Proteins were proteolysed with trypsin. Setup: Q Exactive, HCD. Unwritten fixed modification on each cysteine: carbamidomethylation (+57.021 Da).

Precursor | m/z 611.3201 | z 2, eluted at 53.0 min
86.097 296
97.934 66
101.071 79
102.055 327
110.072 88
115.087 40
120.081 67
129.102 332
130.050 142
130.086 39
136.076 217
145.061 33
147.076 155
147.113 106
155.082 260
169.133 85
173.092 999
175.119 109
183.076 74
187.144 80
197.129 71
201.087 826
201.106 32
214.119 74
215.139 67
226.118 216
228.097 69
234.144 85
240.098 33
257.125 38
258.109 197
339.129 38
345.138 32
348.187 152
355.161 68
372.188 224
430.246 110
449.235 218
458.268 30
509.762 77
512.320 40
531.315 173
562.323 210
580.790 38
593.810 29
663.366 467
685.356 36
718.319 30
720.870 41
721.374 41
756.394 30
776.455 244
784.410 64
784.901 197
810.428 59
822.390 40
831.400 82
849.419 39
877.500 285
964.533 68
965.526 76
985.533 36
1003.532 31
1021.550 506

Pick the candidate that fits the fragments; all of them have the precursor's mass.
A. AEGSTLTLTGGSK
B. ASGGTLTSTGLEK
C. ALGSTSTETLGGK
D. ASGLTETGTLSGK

Choose A, AEGSTLTLTGGSK. Ion matches (b and y): 13 for A, 1 for B, 1 for C and 3 for D.

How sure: 0.99
Peak assignments: 147.113: y(1), 234.144: y(2), 348.187: y(4), 449.235: y(5), 562.323: y(6), 663.366: y(7), 776.455: y(8), 877.500: y(9), 964.533: y(10), 1021.550: y(11), 201.087: b(2), 258.109: b(3), 345.138: b(4), 129.102: y(1)-H2O, 130.086: y(1)-NH3, 430.246: y(9)-H2O^2, 1003.532: y(11)-H2O, 183.076: b(2)-H2O, 240.098: b(3)-H2O, 173.092: a(2), 145.061: internal-GS, 187.144: internal-TL-CO, 197.129: internal-TL-H2O, 215.139: internal-TL, 86.097: immonium L/I, 102.055: immonium E